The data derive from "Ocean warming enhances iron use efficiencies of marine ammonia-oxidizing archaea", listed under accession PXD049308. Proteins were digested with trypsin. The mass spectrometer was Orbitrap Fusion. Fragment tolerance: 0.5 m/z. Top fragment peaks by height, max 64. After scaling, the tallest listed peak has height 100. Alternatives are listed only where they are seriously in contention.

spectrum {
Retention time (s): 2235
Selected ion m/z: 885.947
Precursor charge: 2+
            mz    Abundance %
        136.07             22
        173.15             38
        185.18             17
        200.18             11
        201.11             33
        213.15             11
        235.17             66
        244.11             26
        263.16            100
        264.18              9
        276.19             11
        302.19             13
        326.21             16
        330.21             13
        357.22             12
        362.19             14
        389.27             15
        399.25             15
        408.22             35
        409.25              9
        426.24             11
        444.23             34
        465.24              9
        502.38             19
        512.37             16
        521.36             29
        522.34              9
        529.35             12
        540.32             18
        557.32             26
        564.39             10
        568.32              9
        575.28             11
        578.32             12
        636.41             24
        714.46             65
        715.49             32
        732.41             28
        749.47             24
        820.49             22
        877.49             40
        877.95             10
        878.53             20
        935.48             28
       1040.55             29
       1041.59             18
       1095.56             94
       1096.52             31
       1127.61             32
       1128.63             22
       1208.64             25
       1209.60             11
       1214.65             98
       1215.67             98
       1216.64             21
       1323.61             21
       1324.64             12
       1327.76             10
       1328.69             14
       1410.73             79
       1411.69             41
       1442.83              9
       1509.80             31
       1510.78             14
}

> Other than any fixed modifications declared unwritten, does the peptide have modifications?
Negative.

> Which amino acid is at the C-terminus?
K = lysine.

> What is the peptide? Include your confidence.
SLENISSYYPDIIEK, probability 0.99

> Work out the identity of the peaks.
276.19 y2, 389.27 y3, 502.38 y4, 714.46 y6, 877.49 y7, 1040.55 y8, 1127.61 y9, 564.39 y9++, 1214.65 y10, 1327.76 y11, 201.11 b2, 330.21 b3, 444.23 b4, 557.32 b5, 426.24 b4-H2O, 540.32 b5-NH3, 173.15 a2, 302.19 a3, 529.35 a5, 136.07 imm. Y, 715.49 y6 isotope, 1041.59 y8 isotope, 1128.63 y9 isotope